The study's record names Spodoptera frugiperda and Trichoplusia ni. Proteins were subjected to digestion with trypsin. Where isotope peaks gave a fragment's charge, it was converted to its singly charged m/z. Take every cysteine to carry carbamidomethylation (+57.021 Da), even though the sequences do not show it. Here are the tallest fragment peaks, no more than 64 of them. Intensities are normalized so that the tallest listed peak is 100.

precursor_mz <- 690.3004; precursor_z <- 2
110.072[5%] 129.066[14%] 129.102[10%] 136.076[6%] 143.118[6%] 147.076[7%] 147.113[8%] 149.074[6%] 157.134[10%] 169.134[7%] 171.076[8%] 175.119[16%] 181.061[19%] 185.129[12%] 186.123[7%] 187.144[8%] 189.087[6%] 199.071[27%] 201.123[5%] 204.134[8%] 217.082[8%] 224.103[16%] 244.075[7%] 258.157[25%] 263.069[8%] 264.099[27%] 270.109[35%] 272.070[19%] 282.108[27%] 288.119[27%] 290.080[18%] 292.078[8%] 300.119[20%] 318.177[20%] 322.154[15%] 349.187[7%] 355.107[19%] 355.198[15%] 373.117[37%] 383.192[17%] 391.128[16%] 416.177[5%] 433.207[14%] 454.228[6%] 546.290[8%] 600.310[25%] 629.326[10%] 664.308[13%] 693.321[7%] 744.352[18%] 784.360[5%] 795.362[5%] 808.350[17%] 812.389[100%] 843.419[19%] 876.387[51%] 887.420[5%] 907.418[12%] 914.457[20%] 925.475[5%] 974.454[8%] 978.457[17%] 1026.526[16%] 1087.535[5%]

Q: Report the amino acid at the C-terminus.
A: Arginine (R).

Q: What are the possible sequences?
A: ECTIPDLNDM[Oxidation]R
Confidence: 99%

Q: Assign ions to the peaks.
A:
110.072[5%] [none] 129.066[14%] [none] 129.102[10%] [none] 136.076[6%] [none] 143.118[6%] [none] 147.076[7%] [none] 147.113[8%] [none] 149.074[6%] [none] 157.134[10%] [none] 169.134[7%] [none] 171.076[8%] [none] 175.119[16%] [y1] 181.061[19%] [none] 185.129[12%] [none] 186.123[7%] [none] 187.144[8%] [none] 189.087[6%] [none] 199.071[27%] [none] 201.123[5%] [none] 204.134[8%] [none] 217.082[8%] [none] 224.103[16%] [none] 244.075[7%] [none] 258.157[25%] [y2-CH4SO] 263.069[8%] [none] 264.099[27%] [none] 270.109[35%] [none] 272.070[19%] [b2-H2O] 282.108[27%] [none] 288.119[27%] [none] 290.080[18%] [b2] 292.078[8%] [none] 300.119[20%] [none] 318.177[20%] [none] 322.154[15%] [y2] 349.187[7%] [none] 355.107[19%] [none] 355.198[15%] [none] 373.117[37%] [b3-H2O] 383.192[17%] [none] 391.128[16%] [b3] 416.177[5%] [none] 433.207[14%] [none] 454.228[6%] [none] 546.290[8%] [none] 600.310[25%] [y5-CH4SO] 629.326[10%] [none] 664.308[13%] [y5] 693.321[7%] [none] 744.352[18%] [none] 784.360[5%] [none] 795.362[5%] [none] 808.350[17%] [none] 812.389[100%] [y7-CH4SO] 843.419[19%] [none] 876.387[51%] [y7] 887.420[5%] [none] 907.418[12%] [none] 914.457[20%] [none] 925.475[5%] [y8-CH4SO] 974.454[8%] [none] 978.457[17%] [none] 1026.526[16%] [y9-CH4SO] 1087.535[5%] [none]

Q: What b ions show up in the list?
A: b2 and b3.

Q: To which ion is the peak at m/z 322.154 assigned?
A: The ion at m/z 322.154 is y2, corresponding to the last 2 residues (MR), charge 1+.

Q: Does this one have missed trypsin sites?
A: Missed sites: 0.